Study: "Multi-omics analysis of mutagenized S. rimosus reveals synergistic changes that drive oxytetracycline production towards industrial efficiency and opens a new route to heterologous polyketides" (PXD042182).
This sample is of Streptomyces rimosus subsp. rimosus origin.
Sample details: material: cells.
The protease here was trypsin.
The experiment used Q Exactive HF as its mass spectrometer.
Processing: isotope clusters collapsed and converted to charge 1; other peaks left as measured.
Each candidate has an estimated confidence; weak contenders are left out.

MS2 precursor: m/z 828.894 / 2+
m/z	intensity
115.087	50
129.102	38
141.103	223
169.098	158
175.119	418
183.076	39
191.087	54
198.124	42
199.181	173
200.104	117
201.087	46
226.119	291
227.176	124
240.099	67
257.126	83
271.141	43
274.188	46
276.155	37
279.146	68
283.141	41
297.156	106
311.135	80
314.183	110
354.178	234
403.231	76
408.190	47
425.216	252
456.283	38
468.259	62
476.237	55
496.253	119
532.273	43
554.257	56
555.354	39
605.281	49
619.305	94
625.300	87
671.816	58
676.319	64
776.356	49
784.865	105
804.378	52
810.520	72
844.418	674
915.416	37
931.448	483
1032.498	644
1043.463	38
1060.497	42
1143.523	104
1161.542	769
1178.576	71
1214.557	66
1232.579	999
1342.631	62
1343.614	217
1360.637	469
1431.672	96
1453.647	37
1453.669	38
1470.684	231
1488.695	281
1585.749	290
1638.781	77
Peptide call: APQQAETSPQSELDR, 0.99
Formula: C67H109N21O28
Theoretical neutral mass: 1655.7751 Da
Explained intensity: 83%
Precursor neutral mass: 1655.773 Da
Fragment annotation: {"141.103": "a2", "169.098": "b2", "175.119": "y1", "183.076": "internal AE-H2O", "198.124": "internal PQ-CO", "200.104": "internal QA", "201.087": "internal AE", "226.119": "internal PQ", "257.126": "internal QQ", "279.146": "b3-H2O", "297.156": "b3", "354.178": "internal PQQ", "403.231": "y3", "408.190": "b4-NH3", "425.216": "b4", "468.259": "a5", "496.253": "b5", "532.273": "y4", "554.257": "internal PQQAE", "619.305": "y5", "625.300": "b6", "671.816": "y12-H2O++", "784.865": "y14-NH3++", "844.418": "y7", "931.448": "y8", "1032.498": "y9", "1143.523": "y10-H2O", "1161.542": "y10", "1214.557": "y11-H2O", "1232.579": "y11", "1342.631": "y12-H2O", "1343.614": "y12-NH3", "1360.637": "y12", "1470.684": "y13-H2O", "1488.695": "y13", "1585.749": "y14"}